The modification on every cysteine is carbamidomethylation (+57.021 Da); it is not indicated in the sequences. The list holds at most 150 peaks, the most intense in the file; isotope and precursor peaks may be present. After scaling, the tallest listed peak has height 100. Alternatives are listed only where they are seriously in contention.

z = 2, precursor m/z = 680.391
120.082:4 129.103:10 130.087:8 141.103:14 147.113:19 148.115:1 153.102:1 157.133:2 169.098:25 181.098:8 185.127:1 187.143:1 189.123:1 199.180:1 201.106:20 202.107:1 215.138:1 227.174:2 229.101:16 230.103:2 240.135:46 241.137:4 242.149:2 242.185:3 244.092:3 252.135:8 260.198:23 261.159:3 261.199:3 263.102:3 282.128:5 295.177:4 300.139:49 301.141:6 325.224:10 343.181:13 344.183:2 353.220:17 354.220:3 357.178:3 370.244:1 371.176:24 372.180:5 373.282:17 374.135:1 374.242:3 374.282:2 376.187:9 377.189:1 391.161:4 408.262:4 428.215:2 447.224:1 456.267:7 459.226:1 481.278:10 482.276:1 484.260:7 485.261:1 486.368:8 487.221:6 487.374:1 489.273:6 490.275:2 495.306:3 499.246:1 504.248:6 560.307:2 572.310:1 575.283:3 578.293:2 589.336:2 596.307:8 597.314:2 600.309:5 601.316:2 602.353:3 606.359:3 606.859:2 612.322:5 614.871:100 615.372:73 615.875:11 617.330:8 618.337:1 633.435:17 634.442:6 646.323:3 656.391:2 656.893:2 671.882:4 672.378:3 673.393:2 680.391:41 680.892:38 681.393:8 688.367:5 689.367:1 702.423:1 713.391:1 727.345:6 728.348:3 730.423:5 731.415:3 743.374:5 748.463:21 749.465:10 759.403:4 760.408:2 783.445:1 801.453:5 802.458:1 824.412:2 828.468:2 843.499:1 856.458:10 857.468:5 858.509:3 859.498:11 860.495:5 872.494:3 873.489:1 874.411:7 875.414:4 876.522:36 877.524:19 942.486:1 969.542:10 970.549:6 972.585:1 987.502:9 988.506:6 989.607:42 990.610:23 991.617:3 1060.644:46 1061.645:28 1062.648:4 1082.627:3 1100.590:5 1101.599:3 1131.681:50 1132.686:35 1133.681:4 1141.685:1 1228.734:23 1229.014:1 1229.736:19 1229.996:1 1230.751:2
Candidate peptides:
1) MPAALQDFLLLK, probability 0.99
Elemental formula: C64H106N14O16S | Matched intensity: 87% | Bonds covered: 11 of 11 | Species: Homo sapiens | Precursor neutral mass: 1358.767 Da | Stretches of unproven order: none
Fragment ions: 614.871 y11 2+; 615.372 y11 2+ isotope; 1131.681 y10; 300.139 b3; 1060.644 y9; 240.135 internal-PAA; 989.607 y8; 680.391 parent 2+; 680.892 parent 2+ isotope; 876.522 y7; 1132.686 y10 isotope; 1061.645 y9 isotope; 169.098 internal-PA; 371.176 b4; 990.610 y8 isotope; 260.198 y2; 1228.734 y11; 748.463 y6; 201.106 a2; 877.524 y7 isotope; 1229.736 y11 isotope; 147.113 y1; 373.282 y3; 353.220 internal-PAAL; 633.435 y5; 229.101 b2; 141.103 internal-PA-CO; 343.181 a4; 859.498 y7-NH3; 615.875 y11 2+ 2nd isotope; 749.465 y6 isotope; 481.278 internal-PAALQ; 129.103 y1-H2O; 987.502 b9; 376.187 internal-DFL; 486.368 y4; 596.307 internal-PAALQD; 130.087 y1-NH3; 681.393 parent 2+ 2nd isotope; 456.267 a5; 484.260 b5; 874.411 b8; 727.345 b7; 988.506 b9 isotope; 489.273 internal-DFLL; 504.248 internal-LQDF; 634.442 y5 isotope; 301.141 b3 isotope; 282.128 b3-H2O; 372.180 b4 isotope; 860.495 y7-NH3 isotope; 1100.590 b10; 612.322 b6; 671.882 parent-NH3 2+; 391.161 internal-QDF; 875.414 b8 isotope; 120.082 imm. F; 1133.681 y10 2nd isotope; 1062.648 y9 2nd isotope; 241.137 internal-PAA isotope; 357.178 internal-LQD; 606.359 y11-NH3 2+; 1101.599 b10 isotope; 244.092 internal-QD; 991.617 y8 2nd isotope; 728.348 b7 isotope; 263.102 internal-DF; 261.199 y2 isotope; 495.306 y8 2+; 858.509 y7-H2O; 672.378 parent-NH3 2+ isotope; 242.185 y2-H2O; 261.159 internal-FL; 354.220 internal-PAAL isotope; 242.149 internal-LQ; 227.174 internal-LL; 606.859 y11-NH3 2+ isotope; 344.183 a4 isotope; 597.314 internal-PAALQD isotope; 374.282 y3 isotope; 428.215 internal-ALQD; 230.103 b2 isotope; 157.133 internal-AL-CO; 490.275 internal-DFLL isotope; 199.180 internal-LL-CO; 485.261 b5 isotope; 487.374 y4 isotope; 202.107 a2 isotope; 377.189 internal-DFL isotope; 185.127 internal-AL; 148.115 y1 isotope; 972.585 y8-NH3

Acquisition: Taxonomy: Homo sapiens. Ions fragmented via HCD.